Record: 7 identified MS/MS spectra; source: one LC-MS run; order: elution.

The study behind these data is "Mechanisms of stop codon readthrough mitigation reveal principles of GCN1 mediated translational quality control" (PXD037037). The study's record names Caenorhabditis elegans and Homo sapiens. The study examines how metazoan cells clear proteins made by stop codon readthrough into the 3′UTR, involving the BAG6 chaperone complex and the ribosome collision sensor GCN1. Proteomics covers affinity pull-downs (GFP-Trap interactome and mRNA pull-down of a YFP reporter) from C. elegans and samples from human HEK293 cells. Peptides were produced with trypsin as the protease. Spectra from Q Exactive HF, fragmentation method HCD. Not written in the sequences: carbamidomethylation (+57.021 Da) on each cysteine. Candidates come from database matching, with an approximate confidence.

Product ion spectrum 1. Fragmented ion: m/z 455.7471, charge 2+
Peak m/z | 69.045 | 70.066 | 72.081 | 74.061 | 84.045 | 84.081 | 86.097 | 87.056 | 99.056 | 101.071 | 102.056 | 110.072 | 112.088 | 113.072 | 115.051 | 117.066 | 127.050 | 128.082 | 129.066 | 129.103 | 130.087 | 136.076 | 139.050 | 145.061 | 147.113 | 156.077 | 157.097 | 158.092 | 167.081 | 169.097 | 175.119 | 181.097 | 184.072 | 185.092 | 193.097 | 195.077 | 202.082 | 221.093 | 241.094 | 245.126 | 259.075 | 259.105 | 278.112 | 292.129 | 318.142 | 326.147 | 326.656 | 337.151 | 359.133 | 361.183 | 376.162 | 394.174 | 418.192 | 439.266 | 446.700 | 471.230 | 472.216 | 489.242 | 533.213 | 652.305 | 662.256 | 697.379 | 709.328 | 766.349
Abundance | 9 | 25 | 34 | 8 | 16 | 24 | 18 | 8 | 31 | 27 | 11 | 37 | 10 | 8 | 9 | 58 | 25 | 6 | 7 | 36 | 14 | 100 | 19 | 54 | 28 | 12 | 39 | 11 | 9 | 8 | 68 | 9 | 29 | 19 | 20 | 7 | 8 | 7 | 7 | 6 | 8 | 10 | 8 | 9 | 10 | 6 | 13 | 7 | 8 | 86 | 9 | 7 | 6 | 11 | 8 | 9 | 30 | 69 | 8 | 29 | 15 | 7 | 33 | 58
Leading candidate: VNSQVAHR
Probability: 85%
Runners-up: n/a
Modifications: none
Bond coverage: 2 of 7
Source protein: Spliceosome associated factor 3, U4/U6 recycling protein (sart-3, Q17430)
Annotation:
| m/z | ion |
|---|---|
| 72.08 | V immonium |
| 84.05 | Q-NH3 immonium |
| 87.06 | N immonium |
| 101.07 | Q immonium |
| 110.07 | H immonium |
| 112.09 | R-NH3 immonium |
| 158.09 | y1-NH3 |
| 175.12 | y1 |
| 697.38 | y6 |
Likely co-fragmented peptide: GSGGYQGER/2 at m/z 455.71, with b2 145.06, b3 202.08, b4 259.11, y3 361.18, y4 489.24, y5 652.31, y6 709.33, y7 766.35

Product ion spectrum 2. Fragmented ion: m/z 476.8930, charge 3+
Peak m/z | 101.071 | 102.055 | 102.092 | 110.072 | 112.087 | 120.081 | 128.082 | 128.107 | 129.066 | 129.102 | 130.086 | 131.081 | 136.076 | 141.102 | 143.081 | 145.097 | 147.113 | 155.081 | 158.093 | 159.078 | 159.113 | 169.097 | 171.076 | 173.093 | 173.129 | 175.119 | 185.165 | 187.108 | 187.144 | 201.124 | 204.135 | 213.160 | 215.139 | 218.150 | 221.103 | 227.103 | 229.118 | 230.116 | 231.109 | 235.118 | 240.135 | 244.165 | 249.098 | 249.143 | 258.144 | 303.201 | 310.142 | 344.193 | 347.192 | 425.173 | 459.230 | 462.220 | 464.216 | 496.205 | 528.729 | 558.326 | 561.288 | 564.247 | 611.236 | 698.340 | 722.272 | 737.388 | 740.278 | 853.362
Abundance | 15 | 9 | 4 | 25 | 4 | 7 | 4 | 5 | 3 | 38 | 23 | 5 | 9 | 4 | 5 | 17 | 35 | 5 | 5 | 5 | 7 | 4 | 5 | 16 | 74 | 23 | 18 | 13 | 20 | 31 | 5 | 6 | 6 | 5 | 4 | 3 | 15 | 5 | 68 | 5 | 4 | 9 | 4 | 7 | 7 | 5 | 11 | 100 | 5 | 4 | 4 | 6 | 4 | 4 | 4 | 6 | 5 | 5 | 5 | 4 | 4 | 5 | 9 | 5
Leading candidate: TVTAENDHVDAEK
Probability: 99%
Runners-up: n/a
Modifications: none
Bond coverage: 9 of 12
Source protein: Condensin-2 complex subunit hcp-6 (hcp-6, Q95Y84)
Annotation:
| m/z | ion |
|---|---|
| 102.06 | E immonium |
| 110.07 | H immonium |
| 129.10 | y1-H2O |
| 130.09 | y1-NH3 |
| 147.11 | y1 |
| 173.13 | a2 |
| 201.12 | b2 |
| 258.14 | y2-H2O |
| 347.19 | y3 |
| 462.22 | y4 |
| 464.22 | y8++ |
| 528.73 | y9++ |
| 561.29 | y5 |
| 564.25 | y10++ |
| 698.34 | y6 |

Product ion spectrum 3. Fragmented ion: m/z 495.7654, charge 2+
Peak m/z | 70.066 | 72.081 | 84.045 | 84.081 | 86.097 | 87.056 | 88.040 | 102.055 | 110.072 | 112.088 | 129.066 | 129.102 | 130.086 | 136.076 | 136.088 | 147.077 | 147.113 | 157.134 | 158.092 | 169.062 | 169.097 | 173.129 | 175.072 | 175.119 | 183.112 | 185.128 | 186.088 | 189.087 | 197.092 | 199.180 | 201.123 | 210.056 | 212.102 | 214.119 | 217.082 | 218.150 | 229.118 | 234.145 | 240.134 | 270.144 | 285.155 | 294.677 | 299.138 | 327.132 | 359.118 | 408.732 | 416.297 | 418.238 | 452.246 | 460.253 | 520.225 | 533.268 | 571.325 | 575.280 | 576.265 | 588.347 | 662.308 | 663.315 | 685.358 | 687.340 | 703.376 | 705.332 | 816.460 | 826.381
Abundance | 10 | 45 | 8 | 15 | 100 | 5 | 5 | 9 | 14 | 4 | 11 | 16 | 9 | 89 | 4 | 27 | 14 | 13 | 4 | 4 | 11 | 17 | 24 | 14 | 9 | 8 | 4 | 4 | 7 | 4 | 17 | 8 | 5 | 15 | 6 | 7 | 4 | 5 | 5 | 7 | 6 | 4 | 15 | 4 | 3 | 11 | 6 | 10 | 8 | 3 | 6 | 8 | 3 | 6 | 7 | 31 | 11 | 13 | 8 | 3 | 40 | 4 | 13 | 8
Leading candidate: SSLDGDRLK
Probability: 99%
Runners-up: n/a
Modifications: none
Bond coverage: 6 of 8
Source protein: Putative glucosylceramidase 3 (gba-3, G5ECR8)
Annotation:
| m/z | ion |
|---|---|
| 84.08 | K-NH3 immonium |
| 86.10 | L/I immonium |
| 88.04 | D immonium |
| 112.09 | R-NH3 immonium |
| 129.10 | y1-H2O |
| 130.09 | y1-NH3 |
| 147.08 | a2 |
| 147.11 | y1 |
| 175.07 | b2 |
| 270.14 | b3-H2O |
| 294.68 | y5++ |
| 408.73 | y7++ |
| 416.30 | y3 |
| 452.25 | y8++ |
| 571.33 | y5-NH3 |
| 588.35 | y5 |
| 685.36 | y6-H2O |
| 703.38 | y6 |
| 816.46 | y7 |

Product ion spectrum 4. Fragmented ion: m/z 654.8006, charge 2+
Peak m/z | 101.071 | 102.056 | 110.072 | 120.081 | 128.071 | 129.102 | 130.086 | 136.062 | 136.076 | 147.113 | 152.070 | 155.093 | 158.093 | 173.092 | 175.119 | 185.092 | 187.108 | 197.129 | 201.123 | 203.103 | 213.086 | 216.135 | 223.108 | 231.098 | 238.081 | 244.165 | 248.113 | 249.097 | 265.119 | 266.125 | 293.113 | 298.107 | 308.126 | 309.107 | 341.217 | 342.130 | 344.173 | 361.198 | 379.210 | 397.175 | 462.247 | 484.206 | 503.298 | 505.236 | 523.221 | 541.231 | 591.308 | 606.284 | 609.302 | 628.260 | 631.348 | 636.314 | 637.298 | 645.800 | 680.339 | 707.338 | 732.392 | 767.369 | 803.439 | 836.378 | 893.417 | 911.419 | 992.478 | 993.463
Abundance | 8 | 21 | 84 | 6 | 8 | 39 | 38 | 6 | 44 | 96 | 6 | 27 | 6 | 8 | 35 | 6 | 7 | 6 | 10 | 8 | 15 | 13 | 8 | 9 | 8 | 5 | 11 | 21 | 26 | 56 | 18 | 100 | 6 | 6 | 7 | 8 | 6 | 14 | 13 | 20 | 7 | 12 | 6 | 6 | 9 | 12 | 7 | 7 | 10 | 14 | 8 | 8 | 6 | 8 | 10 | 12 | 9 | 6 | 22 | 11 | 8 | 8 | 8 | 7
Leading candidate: ETELETTSENR
Probability: 90%
Runners-up: n/a
Modifications: none
Bond coverage: 6 of 10
Source protein: Neurabin-1 (nab-1, H2KYW1)
Annotation:
| m/z | ion |
|---|---|
| 102.06 | a1 |
| 158.09 | y1-NH3 |
| 175.12 | y1 |
| 203.10 | a2 |
| 213.09 | b2-H2O |
| 231.10 | b2 |
| 342.13 | b3-H2O |
| 505.24 | y4 |
| 606.28 | y5 |
| 645.80 | prec-H2O++ |
| 707.34 | y6 |
| 836.38 | y7 |

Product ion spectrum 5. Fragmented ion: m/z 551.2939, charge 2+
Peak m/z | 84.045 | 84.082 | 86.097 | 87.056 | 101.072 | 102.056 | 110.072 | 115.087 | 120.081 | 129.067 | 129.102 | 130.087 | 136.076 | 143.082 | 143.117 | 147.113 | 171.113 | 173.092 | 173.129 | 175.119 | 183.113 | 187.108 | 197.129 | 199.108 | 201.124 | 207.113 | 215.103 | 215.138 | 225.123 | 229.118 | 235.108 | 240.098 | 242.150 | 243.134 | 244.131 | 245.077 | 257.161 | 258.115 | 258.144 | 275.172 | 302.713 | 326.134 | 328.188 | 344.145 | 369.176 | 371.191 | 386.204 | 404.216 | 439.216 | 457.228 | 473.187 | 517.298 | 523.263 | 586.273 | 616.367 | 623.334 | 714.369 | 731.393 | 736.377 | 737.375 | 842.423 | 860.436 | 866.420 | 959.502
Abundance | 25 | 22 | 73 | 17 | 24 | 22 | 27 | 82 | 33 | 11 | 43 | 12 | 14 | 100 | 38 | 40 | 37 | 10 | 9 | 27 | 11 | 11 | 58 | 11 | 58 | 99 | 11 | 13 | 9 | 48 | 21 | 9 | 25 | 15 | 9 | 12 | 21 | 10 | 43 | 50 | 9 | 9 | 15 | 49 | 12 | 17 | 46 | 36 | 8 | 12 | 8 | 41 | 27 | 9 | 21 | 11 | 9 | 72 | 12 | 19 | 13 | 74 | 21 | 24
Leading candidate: AAVEDVIEQK
Probability: 99%
Runners-up: n/a
Modifications: none
Bond coverage: 8 of 9
Source protein: Protein PFC0760c-like (CELE_T12D8.9, G5EFT0)
Annotation:
| m/z | ion |
|---|---|
| 84.05 | E-H2O immonium |
| 84.08 | K-NH3 immonium |
| 86.10 | L/I immonium |
| 101.07 | Q immonium |
| 102.06 | E immonium |
| 115.09 | a2 |
| 129.10 | y1-H2O |
| 130.09 | y1-NH3 |
| 143.08 | b2 |
| 143.12 | internal-AV-CO |
| 147.11 | y1 |
| 171.11 | internal-AV |
| 187.11 | internal-DV-CO |
| 201.12 | internal-VE-CO |
| 215.10 | internal-DV |
| 215.14 | internal-IE-CO |
| 225.12 | internal-IE-H2O |
| 229.12 | internal-VE |
| 242.15 | b3 |
| 243.13 | internal-IE |
| 245.08 | internal-ED |
| 257.16 | y2-H2O |
| 258.14 | y2-NH3 |
| 275.17 | y2 |
| 326.13 | internal-VED-H2O |
| 328.19 | internal-DVI |
| 344.15 | internal-VED |
| 371.19 | b4 |
| 386.20 | y3-H2O |
| 404.22 | y3 |
| 457.23 | internal-EDVI |
| 517.30 | y4 |
| 616.37 | y5 |
| 714.37 | y6-NH3 |
| 731.39 | y6 |
| 842.42 | y7-H2O |
| 860.44 | y7 |
| 959.50 | y8 |

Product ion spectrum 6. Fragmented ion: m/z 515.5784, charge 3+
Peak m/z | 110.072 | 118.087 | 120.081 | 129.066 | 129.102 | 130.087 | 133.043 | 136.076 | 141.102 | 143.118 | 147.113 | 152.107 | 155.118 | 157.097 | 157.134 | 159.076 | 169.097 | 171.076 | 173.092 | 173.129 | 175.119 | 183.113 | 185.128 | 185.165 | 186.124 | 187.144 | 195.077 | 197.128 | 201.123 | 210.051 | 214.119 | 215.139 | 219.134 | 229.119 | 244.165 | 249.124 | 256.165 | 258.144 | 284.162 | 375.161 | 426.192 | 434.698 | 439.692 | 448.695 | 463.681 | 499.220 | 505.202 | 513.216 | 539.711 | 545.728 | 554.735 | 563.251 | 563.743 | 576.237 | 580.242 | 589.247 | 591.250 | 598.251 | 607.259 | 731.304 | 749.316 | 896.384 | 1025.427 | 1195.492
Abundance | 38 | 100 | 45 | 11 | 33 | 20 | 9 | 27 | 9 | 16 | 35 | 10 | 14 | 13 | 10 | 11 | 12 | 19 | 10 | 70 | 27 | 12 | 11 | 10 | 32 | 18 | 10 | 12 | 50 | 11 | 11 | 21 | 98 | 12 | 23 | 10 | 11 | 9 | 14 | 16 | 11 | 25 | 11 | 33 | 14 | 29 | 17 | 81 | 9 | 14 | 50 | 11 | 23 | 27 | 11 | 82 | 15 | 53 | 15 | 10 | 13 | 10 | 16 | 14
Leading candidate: VGCHHGTFETSLTV
Probability: 99%
Runners-up: n/a
Modifications: only the fixed ones
Bond coverage: 9 of 13
Source protein: Conserved secreted protein (stha-3, Q9XWS6)
Annotation:
| m/z | ion |
|---|---|
| 110.07 | H immonium |
| 118.09 | y1 |
| 120.08 | F immonium |
| 129.10 | a2 |
| 133.04 | C(cam) immonium |
| 157.10 | b2 |
| 159.08 | internal-GT |
| 187.14 | internal-LT-CO |
| 197.13 | internal-LT-H2O |
| 201.12 | y2-H2O |
| 215.14 | internal-LT |
| 219.13 | y2 |
| 249.12 | internal-TF |
| 375.16 | b7++ |
| 439.69 | b8-H2O++ |
| 448.70 | b8++ |
| 513.22 | b9++ |
| 554.74 | b10-H2O++ |
| 563.25 | a5 |
| 563.74 | b10++ |
| 591.25 | b5 |
| 598.25 | b11-H2O++ |
| 607.26 | b11++ |
| 731.30 | b7-H2O |
| 749.32 | b7 |
| 896.38 | b8 |
| 1025.43 | b9 |
| 1195.49 | b11-H2O |

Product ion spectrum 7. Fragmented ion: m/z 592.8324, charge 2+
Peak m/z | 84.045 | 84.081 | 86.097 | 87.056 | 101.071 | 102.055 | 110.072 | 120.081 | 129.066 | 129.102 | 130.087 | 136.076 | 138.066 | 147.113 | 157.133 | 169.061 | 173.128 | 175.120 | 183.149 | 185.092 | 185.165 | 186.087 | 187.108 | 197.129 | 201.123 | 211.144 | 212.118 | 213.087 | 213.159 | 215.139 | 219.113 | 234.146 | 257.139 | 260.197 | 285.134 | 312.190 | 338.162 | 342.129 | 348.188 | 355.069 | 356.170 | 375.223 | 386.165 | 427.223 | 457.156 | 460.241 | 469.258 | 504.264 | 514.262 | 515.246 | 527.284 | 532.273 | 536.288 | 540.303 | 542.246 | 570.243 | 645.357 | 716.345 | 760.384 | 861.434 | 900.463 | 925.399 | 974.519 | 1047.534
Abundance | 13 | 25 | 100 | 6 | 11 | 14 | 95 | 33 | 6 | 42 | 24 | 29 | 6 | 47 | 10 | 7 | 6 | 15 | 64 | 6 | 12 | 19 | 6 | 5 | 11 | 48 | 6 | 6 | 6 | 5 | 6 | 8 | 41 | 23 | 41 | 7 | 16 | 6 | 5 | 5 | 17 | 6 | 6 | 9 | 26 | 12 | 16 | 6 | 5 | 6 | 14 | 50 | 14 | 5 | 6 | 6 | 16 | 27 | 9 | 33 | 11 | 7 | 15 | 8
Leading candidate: LPLTDLPSNSK
Probability: 99%
Runners-up: n/a
Modifications: none
Bond coverage: 9 of 10
Source protein: Glycosyl hydrolase family 13 catalytic domain-containing protein (atgp-2, O45298)
Annotation:
| m/z | ion |
|---|---|
| 84.08 | K-NH3 immonium |
| 86.10 | L/I immonium |
| 87.06 | N immonium |
| 129.10 | y1-H2O |
| 130.09 | y1-NH3 |
| 147.11 | y1 |
| 183.15 | a2 |
| 211.14 | b2 |
| 234.15 | y2 |
| 312.19 | internal-PLT |
| 348.19 | y3 |
| 386.17 | internal-PSNS |
| 427.22 | internal-PLTD |
| 514.26 | y5-H2O |
| 515.25 | y5-NH3 |
| 527.28 | y10-H2O++ |
| 532.27 | y5 |
| 536.29 | y10++ |
| 540.30 | b5 |
| 645.36 | y6 |
| 760.38 | y7 |
| 861.43 | y8 |
| 974.52 | y9 |
Likely co-fragmented peptide: HFALPDEDLK/2 at m/z 592.80, with y2 260.20, b2 285.13, b3 356.17, y3 375.22, b4 469.26, y4 504.26, y6 716.35, y8 900.46, y9 1047.53